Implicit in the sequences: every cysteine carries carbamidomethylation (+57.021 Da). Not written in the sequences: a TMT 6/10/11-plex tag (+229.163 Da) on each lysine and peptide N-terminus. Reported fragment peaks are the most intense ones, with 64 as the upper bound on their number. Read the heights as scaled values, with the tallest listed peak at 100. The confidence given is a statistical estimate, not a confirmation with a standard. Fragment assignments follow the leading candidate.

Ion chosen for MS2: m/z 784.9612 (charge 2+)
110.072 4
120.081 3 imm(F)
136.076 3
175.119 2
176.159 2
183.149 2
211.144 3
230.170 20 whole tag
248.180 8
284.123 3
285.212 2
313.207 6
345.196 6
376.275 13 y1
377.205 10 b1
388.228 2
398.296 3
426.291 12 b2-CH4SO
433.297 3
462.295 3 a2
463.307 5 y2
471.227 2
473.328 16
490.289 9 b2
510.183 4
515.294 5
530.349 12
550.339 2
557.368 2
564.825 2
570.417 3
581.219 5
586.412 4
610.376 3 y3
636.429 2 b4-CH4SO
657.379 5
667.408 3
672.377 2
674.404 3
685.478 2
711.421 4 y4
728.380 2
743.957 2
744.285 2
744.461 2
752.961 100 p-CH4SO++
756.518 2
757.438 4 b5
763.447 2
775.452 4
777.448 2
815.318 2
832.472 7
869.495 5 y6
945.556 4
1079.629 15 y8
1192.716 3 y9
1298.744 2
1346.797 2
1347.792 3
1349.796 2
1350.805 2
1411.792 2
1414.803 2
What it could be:
1) M(ox)LPIGTTFSK (0.99)
Chemical formula: C66[13C]8H123N13[15N]2O19S
Mass error: +1.8 ppm
Intensity explained: 56%
Bond coverage: 8 of 9
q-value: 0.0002
Order taken from the database: P3-I4

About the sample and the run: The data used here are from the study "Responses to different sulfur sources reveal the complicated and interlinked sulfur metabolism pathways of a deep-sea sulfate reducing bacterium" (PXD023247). Sample from Oceanidesulfovibrio marinus. The sample: run type: fraction series; strain: CS1; material: cells. The proteins had been digested by trypsin. The spectra come from Q Exactive Plus, and fragmentation was by HCD.